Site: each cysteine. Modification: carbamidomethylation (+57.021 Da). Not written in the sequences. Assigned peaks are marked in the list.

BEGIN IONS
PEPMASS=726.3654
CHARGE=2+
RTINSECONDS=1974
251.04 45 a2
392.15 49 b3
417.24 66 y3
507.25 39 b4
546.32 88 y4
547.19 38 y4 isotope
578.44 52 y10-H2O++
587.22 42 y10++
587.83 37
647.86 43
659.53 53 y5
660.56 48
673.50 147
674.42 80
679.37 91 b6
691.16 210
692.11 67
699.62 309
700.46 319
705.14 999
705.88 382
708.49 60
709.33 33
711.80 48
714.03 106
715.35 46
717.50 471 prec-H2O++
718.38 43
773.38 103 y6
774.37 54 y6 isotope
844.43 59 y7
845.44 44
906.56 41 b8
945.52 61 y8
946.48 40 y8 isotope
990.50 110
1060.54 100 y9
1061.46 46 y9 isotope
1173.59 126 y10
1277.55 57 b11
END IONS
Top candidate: MFLDTANIEEIR (prob. 99%)
Modifications: none
Formula: C63H102N16O21S
Calculated monoisotopic mass: 1450.7126 Da
Error: +2.5 ppm
Bonds covered: 9 of 11
Neutral mass: 1450.716 Da

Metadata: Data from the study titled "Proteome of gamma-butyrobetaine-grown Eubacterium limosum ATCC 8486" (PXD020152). Organism of origin: Eubacterium limosum. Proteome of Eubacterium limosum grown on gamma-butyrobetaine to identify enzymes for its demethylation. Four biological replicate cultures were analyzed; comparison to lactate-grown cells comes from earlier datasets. Sample details: strain: ATCC 8486; genome: CP019962.1; material: cells; treatment: gamma-butyrobetaine as growth substrate; dose: 50 mM; medium: defined anaerobic low salt medium. Protein digestion was performed with trypsin. Recorded on Orbitrap Fusion. Fragments were measured at unit resolution, so match them within 0.5 m/z.